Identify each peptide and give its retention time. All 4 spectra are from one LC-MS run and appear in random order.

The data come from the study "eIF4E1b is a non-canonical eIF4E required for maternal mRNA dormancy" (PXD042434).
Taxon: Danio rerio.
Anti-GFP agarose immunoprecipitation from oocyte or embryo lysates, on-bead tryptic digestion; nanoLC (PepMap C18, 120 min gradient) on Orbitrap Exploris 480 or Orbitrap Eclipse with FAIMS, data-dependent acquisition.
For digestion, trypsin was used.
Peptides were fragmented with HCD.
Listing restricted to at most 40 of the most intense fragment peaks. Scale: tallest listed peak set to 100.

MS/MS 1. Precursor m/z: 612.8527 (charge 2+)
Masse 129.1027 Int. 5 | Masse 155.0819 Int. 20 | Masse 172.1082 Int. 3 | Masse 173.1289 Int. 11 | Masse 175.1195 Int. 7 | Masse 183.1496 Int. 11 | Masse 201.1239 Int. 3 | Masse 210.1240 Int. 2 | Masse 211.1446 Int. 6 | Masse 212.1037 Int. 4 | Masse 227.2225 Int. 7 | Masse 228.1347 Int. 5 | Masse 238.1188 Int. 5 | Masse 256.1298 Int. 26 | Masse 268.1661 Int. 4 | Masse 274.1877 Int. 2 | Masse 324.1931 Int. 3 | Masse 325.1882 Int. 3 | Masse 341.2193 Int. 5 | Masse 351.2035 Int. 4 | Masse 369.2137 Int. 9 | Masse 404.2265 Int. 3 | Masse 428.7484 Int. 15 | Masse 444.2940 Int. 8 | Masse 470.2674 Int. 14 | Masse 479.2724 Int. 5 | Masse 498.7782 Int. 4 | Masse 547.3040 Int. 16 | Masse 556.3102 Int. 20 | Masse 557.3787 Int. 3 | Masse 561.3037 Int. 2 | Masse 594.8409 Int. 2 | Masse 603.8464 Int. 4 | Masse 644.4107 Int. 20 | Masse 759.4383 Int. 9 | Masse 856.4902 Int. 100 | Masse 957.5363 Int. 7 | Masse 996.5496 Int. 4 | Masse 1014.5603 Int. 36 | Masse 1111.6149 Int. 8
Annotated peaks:
175.12  y1+
274.19  y2+
444.29  y4+
557.38  y5+
644.41  y6+
759.44  y7+
856.49  y8+
428.75  y8++
957.54  y9+
479.27  y9++
1014.56  y10+
1111.61  y11+
556.31  y11++
211.14  b2+
268.17  b3+
369.21  b4+
470.27  y9-H2O++
996.55  y10-H2O+
498.78  y10-H2O++
547.30  y11-H2O++
351.20  b4-H2O+
183.15  a2+
341.22  a4+
603.85  p-H2O++
155.08  int(PG)
173.13  int(SI-CO)
201.12  int(SI)
238.12  int(PGT-H2O)
256.13  int(PGT)
Ranked matches: {"LPGTPDSIAVVR": 0.99}
RT: 62.2 min

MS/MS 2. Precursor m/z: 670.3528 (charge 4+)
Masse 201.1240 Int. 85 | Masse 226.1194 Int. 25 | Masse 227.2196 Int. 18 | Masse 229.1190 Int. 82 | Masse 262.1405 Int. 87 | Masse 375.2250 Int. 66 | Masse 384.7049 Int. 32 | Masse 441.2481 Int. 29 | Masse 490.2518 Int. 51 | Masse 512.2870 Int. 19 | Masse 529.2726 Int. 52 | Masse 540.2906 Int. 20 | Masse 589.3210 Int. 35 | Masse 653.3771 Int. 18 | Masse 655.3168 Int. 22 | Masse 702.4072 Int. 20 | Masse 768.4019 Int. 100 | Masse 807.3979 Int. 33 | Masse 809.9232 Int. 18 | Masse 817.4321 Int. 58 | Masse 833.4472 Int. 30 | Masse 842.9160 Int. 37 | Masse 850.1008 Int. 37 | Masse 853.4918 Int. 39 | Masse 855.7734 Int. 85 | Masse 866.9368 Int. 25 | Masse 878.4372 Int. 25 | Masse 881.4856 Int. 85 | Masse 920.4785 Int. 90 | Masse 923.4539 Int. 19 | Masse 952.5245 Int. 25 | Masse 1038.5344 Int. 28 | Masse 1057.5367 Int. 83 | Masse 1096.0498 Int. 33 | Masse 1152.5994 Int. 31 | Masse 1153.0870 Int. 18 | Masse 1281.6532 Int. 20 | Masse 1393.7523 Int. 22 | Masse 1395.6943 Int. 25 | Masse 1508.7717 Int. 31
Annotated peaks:
262.14  y2+
375.23  y3+
490.25  y4+
589.32  y5+
702.41  y6+
833.45  y7+
920.48  y8+
1057.54  y9+
529.27  y9++
807.40  y14++
842.92  y15++
817.43  y22+++
855.77  y23+++
229.12  b2+
768.40  b7+
384.70  b7++
881.49  b8+
441.25  b8++
1508.77  b14+
1152.60  b21++
1395.69  y12-H2O+
201.12  a2+
853.49  a8+
226.12  int(PQ)
Ranked matches: {"IDSARPQILAAEENLHSMIVDLDK": 0.99}
RT: 105.5 min

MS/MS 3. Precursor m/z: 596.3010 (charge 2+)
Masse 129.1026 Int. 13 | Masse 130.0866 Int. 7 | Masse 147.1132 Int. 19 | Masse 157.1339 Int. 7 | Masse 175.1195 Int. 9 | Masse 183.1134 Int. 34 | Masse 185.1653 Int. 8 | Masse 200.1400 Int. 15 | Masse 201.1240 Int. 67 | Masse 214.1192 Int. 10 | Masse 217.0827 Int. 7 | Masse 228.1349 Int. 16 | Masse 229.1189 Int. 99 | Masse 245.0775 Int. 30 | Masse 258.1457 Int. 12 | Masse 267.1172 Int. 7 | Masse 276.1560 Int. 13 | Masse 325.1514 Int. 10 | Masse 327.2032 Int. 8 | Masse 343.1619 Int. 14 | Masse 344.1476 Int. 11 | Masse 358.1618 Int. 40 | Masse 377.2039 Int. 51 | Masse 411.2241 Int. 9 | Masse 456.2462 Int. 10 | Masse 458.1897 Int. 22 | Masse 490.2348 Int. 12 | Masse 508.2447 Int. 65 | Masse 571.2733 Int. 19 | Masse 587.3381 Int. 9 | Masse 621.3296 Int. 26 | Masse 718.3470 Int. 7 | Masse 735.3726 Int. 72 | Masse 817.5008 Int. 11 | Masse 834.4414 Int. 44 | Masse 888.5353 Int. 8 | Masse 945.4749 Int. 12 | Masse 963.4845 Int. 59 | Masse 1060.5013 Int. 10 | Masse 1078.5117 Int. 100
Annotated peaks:
147.11  y1+
276.16  y2+
377.20  y3+
508.24  y4+
621.33  y5+
735.37  y6+
834.44  y7+
963.48  y8+
1078.51  y9+
229.12  b2+
358.16  b3+
571.27  b5+
129.10  y1-H2O+
130.09  y1-NH3+
258.15  y2-H2O+
490.23  y4-H2O+
718.35  y6-NH3+
945.47  y8-H2O+
1060.50  y9-H2O+
201.12  a2+
200.14  int(NI-CO)
214.12  int(VN)
217.08  int(DE-CO)
228.13  int(NI)
245.08  int(DE)
325.15  int(EVN-H2O)
327.20  int(VNI)
343.16  int(EVN)
344.15  int(DEV)
456.25  int(EVNI)
458.19  int(DEVN)
Ranked matches: {"IDEVNIMTEK": 0.99}
RT: 57.4 min

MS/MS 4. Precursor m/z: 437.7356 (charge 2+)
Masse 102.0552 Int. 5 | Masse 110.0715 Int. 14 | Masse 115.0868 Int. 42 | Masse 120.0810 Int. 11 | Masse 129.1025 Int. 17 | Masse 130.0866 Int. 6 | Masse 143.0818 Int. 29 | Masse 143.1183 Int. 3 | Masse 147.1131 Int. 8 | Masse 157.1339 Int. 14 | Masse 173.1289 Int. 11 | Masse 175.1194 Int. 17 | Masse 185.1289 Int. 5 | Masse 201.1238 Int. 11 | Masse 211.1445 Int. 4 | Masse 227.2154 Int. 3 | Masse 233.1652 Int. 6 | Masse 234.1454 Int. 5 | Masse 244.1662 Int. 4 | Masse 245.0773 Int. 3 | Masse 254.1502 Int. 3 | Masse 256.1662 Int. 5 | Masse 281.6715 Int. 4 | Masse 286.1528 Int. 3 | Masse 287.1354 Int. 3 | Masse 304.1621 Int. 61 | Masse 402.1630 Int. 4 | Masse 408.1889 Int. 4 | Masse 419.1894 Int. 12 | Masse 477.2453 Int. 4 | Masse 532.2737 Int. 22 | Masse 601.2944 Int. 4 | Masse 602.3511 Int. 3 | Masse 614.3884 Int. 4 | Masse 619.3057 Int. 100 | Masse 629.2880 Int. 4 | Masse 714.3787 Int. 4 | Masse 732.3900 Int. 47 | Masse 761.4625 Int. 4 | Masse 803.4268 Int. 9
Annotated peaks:
175.12  y1+
304.16  y2+
419.19  y3+
532.27  y4+
619.31  y5+
732.39  y6+
803.43  y7+
143.08  b2+
256.17  b3+
286.15  y2-H2O+
287.14  y2-NH3+
402.16  y3-NH3+
601.29  y5-H2O+
714.38  y6-H2O+
115.09  a2+
157.13  int(AL-CO)
173.13  int(LS-CO)
185.13  int(AL)
201.12  int(LS)
245.08  int(DE)
102.06  imm. E
Ranked matches: {"AALSLDER": 0.99}
RT: 39.3 min